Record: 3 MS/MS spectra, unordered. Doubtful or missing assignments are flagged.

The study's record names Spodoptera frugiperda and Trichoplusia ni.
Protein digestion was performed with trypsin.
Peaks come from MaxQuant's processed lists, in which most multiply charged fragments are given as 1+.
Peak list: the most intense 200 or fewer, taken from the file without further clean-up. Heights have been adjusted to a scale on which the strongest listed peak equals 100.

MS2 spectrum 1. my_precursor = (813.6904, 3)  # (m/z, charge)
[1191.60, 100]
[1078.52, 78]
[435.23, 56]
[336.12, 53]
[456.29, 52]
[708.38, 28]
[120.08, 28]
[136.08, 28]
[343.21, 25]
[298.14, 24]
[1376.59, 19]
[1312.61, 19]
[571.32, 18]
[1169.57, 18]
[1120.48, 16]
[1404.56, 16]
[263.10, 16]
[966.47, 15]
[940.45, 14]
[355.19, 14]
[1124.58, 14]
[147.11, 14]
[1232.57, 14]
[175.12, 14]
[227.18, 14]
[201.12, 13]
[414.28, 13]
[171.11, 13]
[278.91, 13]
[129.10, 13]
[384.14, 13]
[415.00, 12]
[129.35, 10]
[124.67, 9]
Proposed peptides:
- LSDFEDENIDMM[Oxidation]QFHDLPAR (low)
- LSDFEDENIDM[Oxidation]MQFHDLPAR (very low)
These differ only in where the modification sits.
Observed mass: 2438.049 Da
Interpreted peaks for the leading candidate:
175.12	y1
343.21	y3
456.29	y4
571.32	y5
708.38	y6
201.12	b2
966.47	y8-NH3
1312.61	y11-CH4SO
298.14	b3-H2O
120.08	F immonium

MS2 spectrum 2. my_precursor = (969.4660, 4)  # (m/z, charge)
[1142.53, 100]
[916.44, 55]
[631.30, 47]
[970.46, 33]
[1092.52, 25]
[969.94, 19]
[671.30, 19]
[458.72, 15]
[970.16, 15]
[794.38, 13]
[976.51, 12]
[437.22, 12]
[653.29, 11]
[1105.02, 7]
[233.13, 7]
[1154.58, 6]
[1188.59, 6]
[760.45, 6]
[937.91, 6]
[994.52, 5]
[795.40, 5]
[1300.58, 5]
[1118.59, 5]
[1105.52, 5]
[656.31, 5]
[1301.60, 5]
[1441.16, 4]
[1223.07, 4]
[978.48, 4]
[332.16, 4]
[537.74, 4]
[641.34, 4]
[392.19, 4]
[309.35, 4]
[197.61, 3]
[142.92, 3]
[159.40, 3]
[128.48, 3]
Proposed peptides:
- SNDPASVPLLPPGANPPYPSNPYASASAPEPSTPGSDQK (low)
Observed mass: 3873.835 Da
Interpreted peaks:
631.30	y6
916.44	y9
458.72	y9²⁺
1142.53	y11
1223.07	y24²⁺
1441.16	y29²⁺
671.30	b7
994.52	b10
653.29	b7-H2O
976.51	b10-H2O
656.31	PPYPSN internal

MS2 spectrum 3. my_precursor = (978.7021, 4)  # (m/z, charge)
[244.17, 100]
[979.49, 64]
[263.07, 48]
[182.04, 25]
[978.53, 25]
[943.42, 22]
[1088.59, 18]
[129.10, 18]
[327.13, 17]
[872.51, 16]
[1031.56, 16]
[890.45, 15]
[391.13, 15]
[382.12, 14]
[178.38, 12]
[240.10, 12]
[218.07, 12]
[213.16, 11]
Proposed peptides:
- DM[Oxidation]QQGGGPRPPPYDDNYAGHDQGNGLATNSTEVLVPK (low)
Observed mass: 3910.779 Da
Interpreted peaks:
244.17	y2
872.51	y8
263.07	b2
391.13	b3
943.42	b9
129.10	y1-H2O
327.13	b3-CH4SO
213.16	VL internal